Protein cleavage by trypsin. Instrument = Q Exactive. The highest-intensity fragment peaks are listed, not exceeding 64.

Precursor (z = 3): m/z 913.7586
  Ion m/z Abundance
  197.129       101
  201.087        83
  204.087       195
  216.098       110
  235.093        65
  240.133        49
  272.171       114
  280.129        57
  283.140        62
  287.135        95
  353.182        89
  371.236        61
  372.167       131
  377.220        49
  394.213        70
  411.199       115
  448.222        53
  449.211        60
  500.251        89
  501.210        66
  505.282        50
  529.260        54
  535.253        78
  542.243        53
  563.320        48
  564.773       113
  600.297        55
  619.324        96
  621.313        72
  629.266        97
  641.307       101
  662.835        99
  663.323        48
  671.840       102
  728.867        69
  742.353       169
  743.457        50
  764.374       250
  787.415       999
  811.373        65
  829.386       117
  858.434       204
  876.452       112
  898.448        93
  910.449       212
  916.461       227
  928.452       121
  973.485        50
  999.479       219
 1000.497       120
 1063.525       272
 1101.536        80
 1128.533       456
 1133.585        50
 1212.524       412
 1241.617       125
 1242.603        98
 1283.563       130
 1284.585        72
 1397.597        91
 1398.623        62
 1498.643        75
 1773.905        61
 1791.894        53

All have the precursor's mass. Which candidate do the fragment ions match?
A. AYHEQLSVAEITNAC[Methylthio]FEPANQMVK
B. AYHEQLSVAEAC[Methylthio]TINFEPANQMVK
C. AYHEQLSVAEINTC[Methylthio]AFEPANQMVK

Selected: A, AYHEQLSVAEITNAC[Methylthio]FEPANQMVK.

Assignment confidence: 0.99
Explained peaks: int(AE) at 201.087, int(TN) at 216.098, int(PAN) at 283.140, int(TNA) at 287.135, b3 at 372.167, y3 at 377.220, y7²⁺ at 394.213, int(PANQ) at 411.199, b9²⁺ at 500.251, b4 at 501.210, y4 at 505.282, int(PANQM) at 542.243, b10²⁺ at 564.773, y5 at 619.324, b11²⁺ at 621.313, b5 at 629.266, int(PANQMV) at 641.307, b12-H2O²⁺ at 662.835, b12-NH3²⁺ at 663.323, b12²⁺ at 671.840, b13²⁺ at 728.867, b6 at 742.353, b14²⁺ at 764.374, y7 at 787.415, b7-H2O at 811.373, b7 at 829.386, y8-H2O at 898.448, b8-H2O at 910.449, y8 at 916.461, b8 at 928.452, b9 at 999.479, y9 at 1063.525, b10 at 1128.533, y10 at 1212.524, b11 at 1241.617, y11 at 1283.563, y12 at 1397.597, y13 at 1498.643